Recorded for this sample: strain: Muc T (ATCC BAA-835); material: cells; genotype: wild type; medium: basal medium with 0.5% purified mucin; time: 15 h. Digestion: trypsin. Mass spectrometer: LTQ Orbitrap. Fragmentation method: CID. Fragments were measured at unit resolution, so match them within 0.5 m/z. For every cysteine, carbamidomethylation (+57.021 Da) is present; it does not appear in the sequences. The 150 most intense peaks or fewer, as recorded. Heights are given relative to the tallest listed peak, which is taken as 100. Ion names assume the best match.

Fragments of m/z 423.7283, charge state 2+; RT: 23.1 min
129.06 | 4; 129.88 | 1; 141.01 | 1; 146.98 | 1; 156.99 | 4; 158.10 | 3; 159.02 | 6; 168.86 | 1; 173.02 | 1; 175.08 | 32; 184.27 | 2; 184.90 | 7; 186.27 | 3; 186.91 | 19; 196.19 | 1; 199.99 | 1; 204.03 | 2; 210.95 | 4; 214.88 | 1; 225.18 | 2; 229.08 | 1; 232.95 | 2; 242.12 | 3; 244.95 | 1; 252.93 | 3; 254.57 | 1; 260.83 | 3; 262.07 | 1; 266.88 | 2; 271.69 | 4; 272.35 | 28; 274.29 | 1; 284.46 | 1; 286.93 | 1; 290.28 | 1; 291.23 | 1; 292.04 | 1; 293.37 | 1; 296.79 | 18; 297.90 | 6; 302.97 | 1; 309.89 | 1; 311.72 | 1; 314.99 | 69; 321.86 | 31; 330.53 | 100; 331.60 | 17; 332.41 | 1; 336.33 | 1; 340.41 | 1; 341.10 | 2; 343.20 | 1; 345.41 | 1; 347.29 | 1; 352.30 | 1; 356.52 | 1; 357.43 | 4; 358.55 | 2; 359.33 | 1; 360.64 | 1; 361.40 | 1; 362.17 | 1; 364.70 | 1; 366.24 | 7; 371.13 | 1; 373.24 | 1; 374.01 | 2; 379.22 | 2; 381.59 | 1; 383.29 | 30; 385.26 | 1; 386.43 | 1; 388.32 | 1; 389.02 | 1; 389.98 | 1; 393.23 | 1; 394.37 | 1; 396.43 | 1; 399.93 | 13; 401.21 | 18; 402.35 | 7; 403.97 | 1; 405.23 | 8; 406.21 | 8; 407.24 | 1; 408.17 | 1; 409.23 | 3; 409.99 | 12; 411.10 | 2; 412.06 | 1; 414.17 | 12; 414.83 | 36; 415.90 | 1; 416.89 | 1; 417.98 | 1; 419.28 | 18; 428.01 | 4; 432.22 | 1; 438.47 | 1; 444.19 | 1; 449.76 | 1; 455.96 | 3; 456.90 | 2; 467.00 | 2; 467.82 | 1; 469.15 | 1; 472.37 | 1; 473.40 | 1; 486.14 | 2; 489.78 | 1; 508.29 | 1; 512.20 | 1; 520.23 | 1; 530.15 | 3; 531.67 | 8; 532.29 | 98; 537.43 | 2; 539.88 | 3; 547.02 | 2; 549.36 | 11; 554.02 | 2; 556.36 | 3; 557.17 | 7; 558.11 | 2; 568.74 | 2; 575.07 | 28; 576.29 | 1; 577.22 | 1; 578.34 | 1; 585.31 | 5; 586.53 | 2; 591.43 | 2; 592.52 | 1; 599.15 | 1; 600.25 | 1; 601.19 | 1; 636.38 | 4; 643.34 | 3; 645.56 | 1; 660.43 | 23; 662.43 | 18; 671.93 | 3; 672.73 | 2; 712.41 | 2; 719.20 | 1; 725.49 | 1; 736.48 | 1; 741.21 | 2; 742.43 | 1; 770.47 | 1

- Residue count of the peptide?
  It has 7 residues.

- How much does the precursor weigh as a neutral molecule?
  By the relation M = (m/z − 1.00728) × 2, M is 845.442 Da.

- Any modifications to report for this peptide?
  None to report.

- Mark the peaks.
  175.08: y1+ +R | 272.35: y2+ +P | 419.28: y3+ +F | 532.29: y4+ +I | 660.43: y5+ +Q | 330.53: y5++ | 186.91: b2+ +DA | 314.99: b3+ +Q | 575.07: b5+ +IF | 156.99: y1-H2O+ | 401.21: y3-H2O+ | 643.34: y5-NH3+ | 557.17: b5-H2O+ | 159.02: a2+ | 414.83: precursor-H2O++

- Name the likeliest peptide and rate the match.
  {"DAQIFPR": "99%"}

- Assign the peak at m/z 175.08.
  Peak at m/z 175.08, assigned y1+: the last residue (R), charge 1+.

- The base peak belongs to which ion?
  m/z 330.53 is identified as y5++, representing the last 5 residues (QIFPR), charge 2+.